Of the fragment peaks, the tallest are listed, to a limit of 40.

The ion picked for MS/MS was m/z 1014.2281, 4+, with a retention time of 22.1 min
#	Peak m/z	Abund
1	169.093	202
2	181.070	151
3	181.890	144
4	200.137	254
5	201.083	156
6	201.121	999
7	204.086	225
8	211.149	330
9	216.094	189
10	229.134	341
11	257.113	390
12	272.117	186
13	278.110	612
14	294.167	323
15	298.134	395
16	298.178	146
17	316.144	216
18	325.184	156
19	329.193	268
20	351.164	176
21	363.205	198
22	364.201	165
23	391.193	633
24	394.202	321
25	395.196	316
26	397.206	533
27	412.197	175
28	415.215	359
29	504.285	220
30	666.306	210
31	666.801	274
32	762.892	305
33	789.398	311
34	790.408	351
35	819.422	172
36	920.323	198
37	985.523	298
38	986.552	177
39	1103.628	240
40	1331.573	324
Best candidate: DISVINFPPAQISGGPYTM[+15.9949]C[+71.0371]SQLTLPAAEC[+71.0371]PEDTTVK picked at isotope +2 [45%]; or DISVIN[+0.9840]FPPAQISGGPYTM[+15.9949]C[+71.0371]SQLTLPAAEC[+71.0371]PEDTTVK picked at isotope +1 [5%]
Deamidation and a 13C precursor both add about 1 Da.
Observed mass: 4052.883 Da (M+2 peak)
Assigned peaks for the leading candidate:
- 201.121: a2
- 397.206: b4-H2O
- 298.134: b3-H2O
- 415.215: b4
- 790.408: b7+i
- 394.202: internal PPAQ
- 395.196: y7²⁺
- 789.398: b7
- 316.144: b3
- 666.306: y12²⁺
- 272.117: internal AAE

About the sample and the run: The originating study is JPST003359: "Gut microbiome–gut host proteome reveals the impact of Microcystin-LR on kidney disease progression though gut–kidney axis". The peptides result from digestion with trypsin.